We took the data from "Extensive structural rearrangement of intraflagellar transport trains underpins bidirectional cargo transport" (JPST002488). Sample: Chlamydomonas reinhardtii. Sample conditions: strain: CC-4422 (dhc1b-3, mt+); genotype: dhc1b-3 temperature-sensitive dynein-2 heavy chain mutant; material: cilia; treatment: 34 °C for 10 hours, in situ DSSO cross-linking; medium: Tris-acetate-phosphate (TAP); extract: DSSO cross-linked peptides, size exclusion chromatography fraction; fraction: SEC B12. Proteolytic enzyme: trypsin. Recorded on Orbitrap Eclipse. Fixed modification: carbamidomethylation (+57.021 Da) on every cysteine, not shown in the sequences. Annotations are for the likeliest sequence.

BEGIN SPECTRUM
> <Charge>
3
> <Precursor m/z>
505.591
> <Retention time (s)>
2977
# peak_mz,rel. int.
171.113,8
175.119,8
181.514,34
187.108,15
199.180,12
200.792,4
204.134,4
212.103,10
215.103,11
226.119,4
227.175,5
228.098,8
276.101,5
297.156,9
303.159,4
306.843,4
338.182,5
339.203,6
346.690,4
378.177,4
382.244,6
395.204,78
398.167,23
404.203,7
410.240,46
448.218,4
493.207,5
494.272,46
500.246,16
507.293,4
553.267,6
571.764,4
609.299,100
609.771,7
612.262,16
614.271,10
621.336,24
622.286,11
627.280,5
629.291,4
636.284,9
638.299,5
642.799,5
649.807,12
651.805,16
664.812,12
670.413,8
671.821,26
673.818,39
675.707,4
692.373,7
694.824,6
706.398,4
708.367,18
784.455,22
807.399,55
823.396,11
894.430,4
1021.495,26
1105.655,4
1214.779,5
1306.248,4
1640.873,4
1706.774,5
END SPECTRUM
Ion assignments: [(175.119, "y1"), (187.108, "internal DV-CO"), (212.103, "internal PN"), (215.103, "internal DV"), (226.119, "internal PQ"), (297.156, "b3"), (338.182, "y2"), (339.203, "internal PQL"), (378.177, "y3-NH3"), (382.244, "a4"), (395.204, "y3"), (398.167, "internal PNAD"), (410.240, "b4"), (494.272, "y4"), (507.293, "b5"), (553.267, "y10^2"), (609.299, "y5"), (612.262, "internal PNADVD"), (621.336, "b6"), (692.373, "b7"), (708.367, "y6"), (807.399, "b8"), (823.396, "y7"), (894.430, "y8"), (1021.495, "b10")]
Proposed peptide: APQLPNADVDVGYR
Confidence in the match: 95%
Modified residues: none | Calculated monoisotopic mass: 1513.7525 Da | Explained intensity: 61% | Backbone bonds with an ion: 11 of 13 | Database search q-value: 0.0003 | From protein: VWFA domain-containing protein (CHLRE_08g364300v5, A0A2K3DGS4) | Protein's organism: Chlamydomonas reinhardtii | Order not fixed by the main ion series: A1-Q3